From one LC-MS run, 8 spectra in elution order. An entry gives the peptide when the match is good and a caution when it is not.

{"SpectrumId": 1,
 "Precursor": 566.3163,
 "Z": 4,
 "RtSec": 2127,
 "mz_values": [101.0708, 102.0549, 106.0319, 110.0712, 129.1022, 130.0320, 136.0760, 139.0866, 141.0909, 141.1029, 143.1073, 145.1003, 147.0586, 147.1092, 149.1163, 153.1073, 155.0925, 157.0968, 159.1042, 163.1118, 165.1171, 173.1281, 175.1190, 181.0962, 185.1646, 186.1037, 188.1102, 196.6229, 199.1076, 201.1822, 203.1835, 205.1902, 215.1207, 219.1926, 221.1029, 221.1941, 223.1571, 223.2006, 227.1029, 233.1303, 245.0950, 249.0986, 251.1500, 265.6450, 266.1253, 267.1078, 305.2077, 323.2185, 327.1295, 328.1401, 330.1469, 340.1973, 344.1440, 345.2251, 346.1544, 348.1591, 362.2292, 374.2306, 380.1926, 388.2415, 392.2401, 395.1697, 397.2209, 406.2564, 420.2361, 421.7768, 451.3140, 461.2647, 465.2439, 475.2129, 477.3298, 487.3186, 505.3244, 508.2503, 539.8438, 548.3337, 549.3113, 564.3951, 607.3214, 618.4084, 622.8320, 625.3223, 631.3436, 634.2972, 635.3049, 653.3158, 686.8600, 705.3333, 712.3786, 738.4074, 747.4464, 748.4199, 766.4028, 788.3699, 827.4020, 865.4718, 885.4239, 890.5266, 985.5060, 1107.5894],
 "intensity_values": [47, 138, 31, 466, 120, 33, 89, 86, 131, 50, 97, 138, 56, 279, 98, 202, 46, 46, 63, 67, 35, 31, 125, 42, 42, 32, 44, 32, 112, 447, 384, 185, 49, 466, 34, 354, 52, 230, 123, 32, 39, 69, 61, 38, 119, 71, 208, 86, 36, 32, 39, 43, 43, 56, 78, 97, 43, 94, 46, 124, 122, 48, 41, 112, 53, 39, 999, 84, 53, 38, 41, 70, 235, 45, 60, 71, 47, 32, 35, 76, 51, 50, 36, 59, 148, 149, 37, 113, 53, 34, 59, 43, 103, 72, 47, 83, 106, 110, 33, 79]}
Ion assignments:
y1	451.3140
y2	564.3951
y5	890.5266
b1	392.2401
b3	653.3158
b4	766.4028
b5	865.4718
b7	1107.5894
b8++	622.8320
b9++	686.8600
y4-H2O++	388.2415
b3-H2O	635.3049
a3	625.3223
a4	738.4074
int. PDN	327.1295
int. LEH	380.1926
int. LEHQ	508.2503
Imm-Q	101.0708
Imm-E	102.0549
Imm-H	110.0712
whole tag	305.2077
ID: (itraq8)-SC(pam)SLVLEHQPDNIK(itraq8) - likely, 75%

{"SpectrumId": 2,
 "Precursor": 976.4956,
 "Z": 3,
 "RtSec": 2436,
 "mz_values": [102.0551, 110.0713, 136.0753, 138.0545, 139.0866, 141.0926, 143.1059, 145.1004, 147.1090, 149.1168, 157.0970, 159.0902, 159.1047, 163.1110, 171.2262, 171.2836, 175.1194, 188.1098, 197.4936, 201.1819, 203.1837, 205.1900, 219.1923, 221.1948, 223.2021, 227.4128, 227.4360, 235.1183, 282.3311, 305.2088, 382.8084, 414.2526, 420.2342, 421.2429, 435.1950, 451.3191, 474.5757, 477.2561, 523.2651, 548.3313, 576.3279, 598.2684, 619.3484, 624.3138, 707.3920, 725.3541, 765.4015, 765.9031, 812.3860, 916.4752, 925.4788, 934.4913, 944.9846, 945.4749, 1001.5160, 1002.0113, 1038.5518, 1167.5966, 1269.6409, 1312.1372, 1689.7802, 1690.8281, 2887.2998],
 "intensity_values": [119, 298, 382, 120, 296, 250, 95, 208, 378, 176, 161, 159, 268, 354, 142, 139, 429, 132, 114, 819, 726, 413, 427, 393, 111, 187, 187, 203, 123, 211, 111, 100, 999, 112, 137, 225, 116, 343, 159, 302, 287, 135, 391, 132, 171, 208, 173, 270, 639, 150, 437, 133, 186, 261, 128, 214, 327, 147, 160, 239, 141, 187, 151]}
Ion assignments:
y1	175.1194
y4	523.2651
y5	624.3138
y6	725.3541
y7	812.3860
y8	925.4788
y9	1038.5518
y10	1167.5966
y14	1689.7802
b1	420.2342
b2	477.2561
b3	576.3279
b6++	619.3484
b8++	765.4015
b11++	944.9846
b12++	1001.5160
y3-NH3	435.1950
a3	548.3313
Imm-E	102.0551
Imm-Y	136.0753
whole tag	305.2088
b8++ isotope	765.9031
b12++ isotope	1002.0113
ID: (itraq8)-DGVNK(itraq8)DYEETELISTTANYR selected as M+1 - near certain, 99%
Mods: an iTRAQ 8-plex tag on the N-terminus and an iTRAQ 8-plex tag on K5
Bonds covered: 13 of 19

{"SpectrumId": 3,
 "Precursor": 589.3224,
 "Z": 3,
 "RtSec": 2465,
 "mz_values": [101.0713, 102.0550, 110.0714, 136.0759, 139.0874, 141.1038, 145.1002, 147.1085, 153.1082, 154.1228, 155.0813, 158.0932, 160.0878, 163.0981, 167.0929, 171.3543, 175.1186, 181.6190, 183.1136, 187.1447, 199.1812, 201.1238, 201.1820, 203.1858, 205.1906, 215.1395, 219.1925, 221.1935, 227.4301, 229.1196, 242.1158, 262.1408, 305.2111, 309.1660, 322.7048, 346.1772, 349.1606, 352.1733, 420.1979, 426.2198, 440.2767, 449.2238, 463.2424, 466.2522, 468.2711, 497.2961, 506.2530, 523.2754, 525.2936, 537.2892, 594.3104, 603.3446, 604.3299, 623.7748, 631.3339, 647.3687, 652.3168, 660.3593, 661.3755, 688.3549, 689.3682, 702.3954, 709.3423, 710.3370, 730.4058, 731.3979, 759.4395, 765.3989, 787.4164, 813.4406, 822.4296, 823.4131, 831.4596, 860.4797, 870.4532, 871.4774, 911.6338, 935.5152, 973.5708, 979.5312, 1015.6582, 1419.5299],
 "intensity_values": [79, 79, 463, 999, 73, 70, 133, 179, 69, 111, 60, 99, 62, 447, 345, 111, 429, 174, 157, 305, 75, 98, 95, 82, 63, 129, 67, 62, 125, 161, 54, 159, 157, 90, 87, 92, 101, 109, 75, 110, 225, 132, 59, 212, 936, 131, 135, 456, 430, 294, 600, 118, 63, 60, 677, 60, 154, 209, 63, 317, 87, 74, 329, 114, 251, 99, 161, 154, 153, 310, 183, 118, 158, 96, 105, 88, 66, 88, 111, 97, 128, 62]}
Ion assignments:
y1	175.1186
y3	426.2198
y4	523.2754
y4++	262.1408
y5	594.3104
y6	709.3423
y7	822.4296
y8	935.5152
b1	468.2711
b2	631.3339
b3	730.4058
b4	831.4596
y1-NH3	158.0932
y2-NH3	352.1733
y4-NH3	506.2530
b4-H2O	813.4406
b11-H2O++	787.4164
a1	440.2767
a2	603.3446
int. PG	155.0813
int. VT-H2O	183.1136
int. TI-CO	187.1447
int. VT	201.1238
int. TI	215.1395
int. ID	229.1196
int. PGH(cam)	349.1606
int. APGH(cam)	420.1979
Imm-H	110.0714
Imm-Y	136.0759
whole tag	305.2111
ID: (itraq8)-YYVTIIDAPGH(cam)R - likely, 75%

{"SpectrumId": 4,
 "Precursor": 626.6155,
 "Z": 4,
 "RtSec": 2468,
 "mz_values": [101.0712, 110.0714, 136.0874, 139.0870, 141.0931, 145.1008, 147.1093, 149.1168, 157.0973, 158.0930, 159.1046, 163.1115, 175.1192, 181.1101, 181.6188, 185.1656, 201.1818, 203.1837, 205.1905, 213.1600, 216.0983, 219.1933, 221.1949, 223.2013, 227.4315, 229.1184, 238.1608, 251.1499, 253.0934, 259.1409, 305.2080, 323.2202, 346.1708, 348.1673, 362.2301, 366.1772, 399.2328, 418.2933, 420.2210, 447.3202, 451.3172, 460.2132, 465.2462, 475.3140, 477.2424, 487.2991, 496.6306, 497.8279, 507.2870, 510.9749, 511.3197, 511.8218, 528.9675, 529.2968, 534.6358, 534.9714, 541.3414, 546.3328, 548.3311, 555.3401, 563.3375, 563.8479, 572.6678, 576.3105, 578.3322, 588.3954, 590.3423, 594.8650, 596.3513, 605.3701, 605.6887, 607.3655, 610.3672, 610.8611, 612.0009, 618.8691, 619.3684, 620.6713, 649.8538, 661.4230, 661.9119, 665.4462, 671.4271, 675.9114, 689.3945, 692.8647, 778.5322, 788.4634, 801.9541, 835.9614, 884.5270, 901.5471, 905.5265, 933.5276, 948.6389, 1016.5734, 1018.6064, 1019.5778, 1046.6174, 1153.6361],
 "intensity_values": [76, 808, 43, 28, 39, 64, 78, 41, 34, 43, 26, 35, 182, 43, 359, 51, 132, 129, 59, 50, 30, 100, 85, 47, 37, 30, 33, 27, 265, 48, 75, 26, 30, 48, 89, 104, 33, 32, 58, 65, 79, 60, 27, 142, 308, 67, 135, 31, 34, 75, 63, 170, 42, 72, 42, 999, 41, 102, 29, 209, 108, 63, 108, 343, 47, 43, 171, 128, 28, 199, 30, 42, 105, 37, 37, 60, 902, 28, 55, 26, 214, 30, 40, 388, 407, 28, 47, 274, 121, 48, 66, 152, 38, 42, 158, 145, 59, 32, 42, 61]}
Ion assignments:
y1	175.1192
y4	420.2210
y5	477.2424
y6	576.3105
y7	689.3945
y8	788.4634
y9	901.5471
y10	1016.5734
y11	1153.6361
b1	418.2933
b2	590.3423
b3++	511.8218
b4++	555.3401
b5++	619.3684
b6++	675.9114
b7+++	496.6306
b8++	801.9541
b8+++	534.9714
b9+++	572.6678
b10+++	605.6887
y1-NH3	158.0930
y2-NH3	259.1409
y3-NH3	346.1708
y5-NH3	460.2132
y9-NH3	884.5270
b4-H2O++	546.3328
b5-H2O++	610.3672
b5-NH3++	610.8611
int. VG	157.0973
int. IV-CO	185.1656
int. IV	213.1600
int. SQ	216.0983
int. DI	229.1184
int. IH	251.1499
int. HD	253.0934
int. IHD	366.1772
int. HDIV	465.2462
Imm-Q	101.0712
Imm-H	110.0714
ID: (itraq8)-LD(cam)K(itraq8)SQIHDIVLVGGSTR - likely, 70%

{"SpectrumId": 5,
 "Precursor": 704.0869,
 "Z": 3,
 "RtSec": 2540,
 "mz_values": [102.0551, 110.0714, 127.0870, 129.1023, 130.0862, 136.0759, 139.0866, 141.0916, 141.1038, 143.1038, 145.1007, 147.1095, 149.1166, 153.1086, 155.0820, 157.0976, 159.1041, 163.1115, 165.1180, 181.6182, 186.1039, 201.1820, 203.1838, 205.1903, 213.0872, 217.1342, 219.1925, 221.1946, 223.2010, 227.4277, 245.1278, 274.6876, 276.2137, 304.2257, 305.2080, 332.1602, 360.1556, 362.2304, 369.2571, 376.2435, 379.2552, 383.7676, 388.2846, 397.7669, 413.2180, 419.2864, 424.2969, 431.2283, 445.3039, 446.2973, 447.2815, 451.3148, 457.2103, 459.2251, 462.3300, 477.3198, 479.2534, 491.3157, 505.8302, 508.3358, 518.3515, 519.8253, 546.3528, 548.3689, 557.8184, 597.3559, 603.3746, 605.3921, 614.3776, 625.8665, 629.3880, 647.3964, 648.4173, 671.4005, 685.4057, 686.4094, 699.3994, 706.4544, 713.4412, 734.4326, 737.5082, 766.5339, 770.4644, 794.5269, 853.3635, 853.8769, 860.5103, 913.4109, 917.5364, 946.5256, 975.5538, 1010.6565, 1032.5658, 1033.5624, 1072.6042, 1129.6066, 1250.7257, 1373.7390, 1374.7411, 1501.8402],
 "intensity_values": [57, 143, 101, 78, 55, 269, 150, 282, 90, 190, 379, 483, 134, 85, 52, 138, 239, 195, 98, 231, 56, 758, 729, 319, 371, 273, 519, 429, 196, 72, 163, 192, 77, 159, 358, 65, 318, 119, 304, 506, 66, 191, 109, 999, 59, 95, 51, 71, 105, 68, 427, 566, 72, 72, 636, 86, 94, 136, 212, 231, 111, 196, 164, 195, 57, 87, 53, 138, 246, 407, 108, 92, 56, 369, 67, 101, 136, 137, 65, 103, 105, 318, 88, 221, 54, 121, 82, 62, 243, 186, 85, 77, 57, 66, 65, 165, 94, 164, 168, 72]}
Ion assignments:
y1	451.3148
y2	614.3776
y3	713.4412
y4	860.5103
y5	1032.5658
y6	1129.6066
y8	1373.7390
b1	737.5082
b1++	369.2571
b3++	491.3157
b5	1250.7257
b5++	625.8665
b6++	699.3994
y2-NH3	597.3559
Imm-Y	136.0759
whole tag	305.2080
y5 isotope	1033.5624
y8 isotope	1374.7411
ID: (itraq8)-K(itraq8)PFPD(cam)FVYK(itraq8) - likely, 75%

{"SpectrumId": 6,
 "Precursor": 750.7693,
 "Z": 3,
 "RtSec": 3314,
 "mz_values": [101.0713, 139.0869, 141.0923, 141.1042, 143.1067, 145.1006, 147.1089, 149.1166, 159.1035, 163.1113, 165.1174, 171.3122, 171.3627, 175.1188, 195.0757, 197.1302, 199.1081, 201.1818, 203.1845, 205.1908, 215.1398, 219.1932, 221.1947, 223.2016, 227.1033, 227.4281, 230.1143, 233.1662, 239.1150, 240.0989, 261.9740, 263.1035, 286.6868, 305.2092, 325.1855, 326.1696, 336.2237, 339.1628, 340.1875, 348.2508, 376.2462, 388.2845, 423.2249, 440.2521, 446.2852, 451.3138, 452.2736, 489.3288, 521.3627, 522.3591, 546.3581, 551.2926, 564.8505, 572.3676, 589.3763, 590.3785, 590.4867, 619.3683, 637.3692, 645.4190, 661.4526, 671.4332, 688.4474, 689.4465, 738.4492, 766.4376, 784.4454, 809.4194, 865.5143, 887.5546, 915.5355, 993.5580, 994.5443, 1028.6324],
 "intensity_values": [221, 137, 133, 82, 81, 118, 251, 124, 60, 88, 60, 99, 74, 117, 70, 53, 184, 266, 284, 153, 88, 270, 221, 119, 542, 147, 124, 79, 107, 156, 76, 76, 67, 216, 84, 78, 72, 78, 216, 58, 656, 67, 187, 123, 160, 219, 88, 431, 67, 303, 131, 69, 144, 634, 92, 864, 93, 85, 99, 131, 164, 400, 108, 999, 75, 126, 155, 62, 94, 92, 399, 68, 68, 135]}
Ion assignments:
y1	451.3138
y2	522.3591
y3	637.3692
y4	784.4454
b1	376.2462
b2	489.3288
b3	590.3785
b4	689.4465
b6	915.5355
b7	1028.6324
y3-H2O	619.3683
y4-H2O	766.4376
y5-H2O	865.5143
y6-H2O	993.5580
y6-NH3	994.5443
b3-H2O	572.3676
b4-H2O	671.4332
a1	348.2508
a4	661.4526
int. PE-CO	199.1081
int. LT	215.1398
int. PE	227.1033
int. LT(-h2o)Q	325.1855
int. VPE	326.1696
int. PEL	340.1875
Imm-Q	101.0713
whole tag	305.2092
ID: (itraq8)-ALTVPELT(-h2o)QQVFDAK(itraq8) - toss-up, 60% or (itraq8)-ALTVPELTQQVFD(-h2o)AK(itraq8) - long shot, 30%

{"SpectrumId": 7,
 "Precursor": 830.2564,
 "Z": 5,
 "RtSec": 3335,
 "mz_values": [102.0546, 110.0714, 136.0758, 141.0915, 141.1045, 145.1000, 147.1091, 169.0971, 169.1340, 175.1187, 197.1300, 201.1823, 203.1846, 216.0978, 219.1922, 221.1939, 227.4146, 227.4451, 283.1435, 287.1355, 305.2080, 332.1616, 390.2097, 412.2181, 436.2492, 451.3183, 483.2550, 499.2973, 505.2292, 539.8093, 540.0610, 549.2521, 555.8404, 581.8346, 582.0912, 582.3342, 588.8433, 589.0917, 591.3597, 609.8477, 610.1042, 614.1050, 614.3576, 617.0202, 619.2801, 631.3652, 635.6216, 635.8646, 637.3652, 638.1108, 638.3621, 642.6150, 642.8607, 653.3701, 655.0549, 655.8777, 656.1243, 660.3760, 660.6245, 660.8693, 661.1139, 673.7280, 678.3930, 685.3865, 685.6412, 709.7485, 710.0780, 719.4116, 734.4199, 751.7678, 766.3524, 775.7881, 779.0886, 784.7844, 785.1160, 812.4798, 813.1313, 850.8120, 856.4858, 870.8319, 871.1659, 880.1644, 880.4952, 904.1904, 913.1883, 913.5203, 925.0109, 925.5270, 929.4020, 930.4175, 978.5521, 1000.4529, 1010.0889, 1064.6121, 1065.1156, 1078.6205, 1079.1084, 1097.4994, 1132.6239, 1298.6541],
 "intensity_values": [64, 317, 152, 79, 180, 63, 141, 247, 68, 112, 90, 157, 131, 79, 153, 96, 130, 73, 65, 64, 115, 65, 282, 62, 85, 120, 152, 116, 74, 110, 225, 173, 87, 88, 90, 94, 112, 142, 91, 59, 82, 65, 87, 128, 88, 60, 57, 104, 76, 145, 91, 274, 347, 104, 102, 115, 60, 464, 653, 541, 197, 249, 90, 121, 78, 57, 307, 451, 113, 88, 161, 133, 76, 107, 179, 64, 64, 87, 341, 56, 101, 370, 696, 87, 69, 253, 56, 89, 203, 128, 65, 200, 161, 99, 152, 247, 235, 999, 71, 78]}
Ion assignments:
y1	175.1187
y3	390.2097
y4	505.2292
y5	619.2801
y6	766.3524
y7	929.4020
y8	1000.4529
y9	1097.4994
y9++	549.2521
Imm-E	102.0546
Imm-Y	136.0758
ID: (itraq8)-M(ox)K(itraq8)EIAEAYLGK(itraq8)TVTNAVVTVPAYFNDSQR selected as M+3 - likely, 70% or (itraq8)-MK(itraq8)EIAEAYLGK(itraq8)TVTNAVVTVP(ox)AYFNDSQR selected as M+3 - long shot, 15%

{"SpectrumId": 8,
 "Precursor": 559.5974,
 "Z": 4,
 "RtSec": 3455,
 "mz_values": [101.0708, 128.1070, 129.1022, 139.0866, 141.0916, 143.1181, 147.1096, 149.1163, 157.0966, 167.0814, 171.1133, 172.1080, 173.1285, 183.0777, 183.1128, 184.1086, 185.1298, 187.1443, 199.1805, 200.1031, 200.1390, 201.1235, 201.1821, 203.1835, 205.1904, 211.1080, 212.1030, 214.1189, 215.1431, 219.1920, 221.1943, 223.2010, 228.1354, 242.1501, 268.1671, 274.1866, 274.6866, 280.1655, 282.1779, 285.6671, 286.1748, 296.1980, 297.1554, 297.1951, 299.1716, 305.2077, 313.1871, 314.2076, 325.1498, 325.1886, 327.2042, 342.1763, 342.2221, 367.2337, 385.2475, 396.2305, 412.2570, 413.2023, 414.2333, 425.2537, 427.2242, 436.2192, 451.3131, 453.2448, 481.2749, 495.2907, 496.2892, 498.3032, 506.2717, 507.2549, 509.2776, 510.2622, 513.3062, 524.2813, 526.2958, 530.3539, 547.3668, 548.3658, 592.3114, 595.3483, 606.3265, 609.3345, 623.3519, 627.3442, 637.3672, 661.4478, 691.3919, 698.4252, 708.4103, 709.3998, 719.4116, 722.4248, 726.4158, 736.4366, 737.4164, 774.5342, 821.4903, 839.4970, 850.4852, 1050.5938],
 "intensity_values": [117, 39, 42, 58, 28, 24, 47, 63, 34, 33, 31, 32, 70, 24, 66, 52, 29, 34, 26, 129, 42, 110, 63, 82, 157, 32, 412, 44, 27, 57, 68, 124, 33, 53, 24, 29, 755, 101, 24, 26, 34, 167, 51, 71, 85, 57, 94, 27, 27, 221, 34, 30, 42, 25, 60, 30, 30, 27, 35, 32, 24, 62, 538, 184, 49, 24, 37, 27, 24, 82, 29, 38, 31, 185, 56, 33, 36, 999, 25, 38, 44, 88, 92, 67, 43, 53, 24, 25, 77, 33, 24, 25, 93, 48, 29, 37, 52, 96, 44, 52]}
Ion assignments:
y1	451.3131
y2	548.3658
y2++	274.6866
y3	661.4478
y4	774.5342
b2	201.1235
b3	314.2076
b4	385.2475
b5	513.3062
b7	627.3442
b8	726.4158
b9	839.4970
b11	1050.5938
b2-H2O	183.1128
b3-H2O	296.1980
b4-H2O	367.2337
b5-H2O	495.2907
b7-H2O	609.3345
b8-H2O	708.4103
b8-NH3	709.3998
b9-H2O	821.4903
a2	173.1285
int. GV-CO	129.1022
int. AV-CO	143.1181
int. GV	157.0966
int. AV	171.1133
int. AQ-CO	172.1080
int. PN-CO	184.1086
int. IA	185.1298
int. AQ	200.1031
int. NI-CO	200.1390
int. PN	212.1030
int. GGV	214.1189
int. NI	228.1354
int. IQ	242.1501
int. TIA-H2O	268.1671
int. TIA	286.1748
int. QAV	299.1716
int. IAQ	313.1871
int. LPN	325.1886
int. GGVL	327.2042
int. QGGV	342.1763
int. IQAV	412.2570
int. TIAQ	414.2333
int. PNIQ	453.2448
int. PNIQA	524.2813
int. PNIQAV	623.3519
Imm-Q	101.0708
ID: VTIAQGGVLPNIQAVLLPK(itraq8) - near certain, 99%
Mods: an iTRAQ 8-plex tag on K19
Bonds covered: 12 of 18

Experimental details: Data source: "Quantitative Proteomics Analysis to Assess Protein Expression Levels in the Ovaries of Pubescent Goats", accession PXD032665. Sampled organism(s): Capra hircus. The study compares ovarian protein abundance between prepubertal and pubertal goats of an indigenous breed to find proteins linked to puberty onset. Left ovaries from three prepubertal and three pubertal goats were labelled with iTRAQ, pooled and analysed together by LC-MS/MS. Sample conditions: strain: Anhui white goat; material: ovary; itraq mix: prepubertal and pubertal ovaries. The protease used was trypsin. Which instrument? Q Exactive HF.